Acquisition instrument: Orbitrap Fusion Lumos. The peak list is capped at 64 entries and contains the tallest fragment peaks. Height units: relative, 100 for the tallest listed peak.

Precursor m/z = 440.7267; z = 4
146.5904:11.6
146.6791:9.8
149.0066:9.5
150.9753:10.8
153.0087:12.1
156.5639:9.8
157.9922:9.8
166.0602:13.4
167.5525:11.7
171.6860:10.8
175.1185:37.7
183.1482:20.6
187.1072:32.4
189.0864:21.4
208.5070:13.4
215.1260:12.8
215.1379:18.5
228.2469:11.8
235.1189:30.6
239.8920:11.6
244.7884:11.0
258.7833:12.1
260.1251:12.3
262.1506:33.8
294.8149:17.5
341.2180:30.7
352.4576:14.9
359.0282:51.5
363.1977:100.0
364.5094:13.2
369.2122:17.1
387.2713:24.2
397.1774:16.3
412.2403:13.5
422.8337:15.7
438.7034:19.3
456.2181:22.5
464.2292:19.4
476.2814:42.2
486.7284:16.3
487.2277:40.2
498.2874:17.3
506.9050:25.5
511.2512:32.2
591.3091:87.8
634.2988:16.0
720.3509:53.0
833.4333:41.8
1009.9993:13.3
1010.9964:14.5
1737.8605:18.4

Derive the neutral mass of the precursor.
Computed: 1758.878 Da. Method: (m/z − 1.00728) × 4.

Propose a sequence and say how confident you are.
{"KLAGRS[+79.9663]PHLEDLTSR": 0.99}

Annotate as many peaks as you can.
- 175.1185: y1
- 262.1506: y2
- 363.1977: y3
- 476.2814: y4
- 591.3091: y5
- 720.3509: y6
- 833.4333: y7
- 506.9050: y13^3
- 464.2292: b8^2
- 634.2988: b11-17^2

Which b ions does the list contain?
b8.